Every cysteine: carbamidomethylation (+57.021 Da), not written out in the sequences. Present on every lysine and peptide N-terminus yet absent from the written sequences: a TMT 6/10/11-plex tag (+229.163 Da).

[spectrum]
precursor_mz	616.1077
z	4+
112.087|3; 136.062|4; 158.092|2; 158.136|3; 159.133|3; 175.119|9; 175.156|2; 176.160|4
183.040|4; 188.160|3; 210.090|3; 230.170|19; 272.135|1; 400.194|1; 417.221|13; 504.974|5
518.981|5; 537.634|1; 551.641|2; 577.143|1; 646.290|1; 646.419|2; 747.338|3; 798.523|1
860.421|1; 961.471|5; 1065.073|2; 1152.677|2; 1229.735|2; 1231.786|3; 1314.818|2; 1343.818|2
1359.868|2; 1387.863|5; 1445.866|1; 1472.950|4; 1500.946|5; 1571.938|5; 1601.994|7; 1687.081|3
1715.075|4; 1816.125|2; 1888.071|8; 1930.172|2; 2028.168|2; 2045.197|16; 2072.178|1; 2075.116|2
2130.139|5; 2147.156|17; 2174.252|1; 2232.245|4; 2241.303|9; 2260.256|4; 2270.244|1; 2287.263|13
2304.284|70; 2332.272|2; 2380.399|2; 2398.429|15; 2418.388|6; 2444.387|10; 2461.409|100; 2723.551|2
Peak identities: {"175.12": "y1", "417.22": "y3", "646.29": "y5", "747.34": "y6", "860.42": "y7", "961.47": "y8", "1387.86": "b7", "1500.95": "b8", "1601.99": "b9", "1715.08": "b10", "1816.13": "b11", "1930.17": "b12", "2045.20": "b13", "158.09": "y1-NH3", "272.14": "y2-NH3", "400.19": "y3-NH3", "2028.17": "b13-NH3", "1359.87": "a7", "1472.95": "a8", "1687.08": "a10", "2461.41": "precursor", "112.09": "R-NH3 immonium", "230.17": "tag ion"}
Rank 1: GTGNKNKITITNDQNR (confidence 0.99)
Modifications: only the fixed ones
Matched intensity: 48%
Backbone bonds with an ion: 8 of 15
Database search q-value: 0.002
Protein: Endoplasmic reticulum chaperone BiP (HSPA5, P11021)
Residues: 517-532
Neutral mass: 2460.402 Da
Order not shown by the fragments: G1-K7, Q14-N15

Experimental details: Taxonomy: Homo sapiens. Recorded for this sample: strain: SPC2 induced pluripotent stem cell line; material: iPSC-derived alveolar epithelial type 2 cells; time: day 113 of differentiation; medium: CK+DCI medium, 3D Matrigel alveolospheres. The enzyme used for digestion was trypsin. Note that the instrument was Q Exactive HF-X. Peaks come from MaxQuant's processed lists, in which most multiply charged fragments are given as 1+.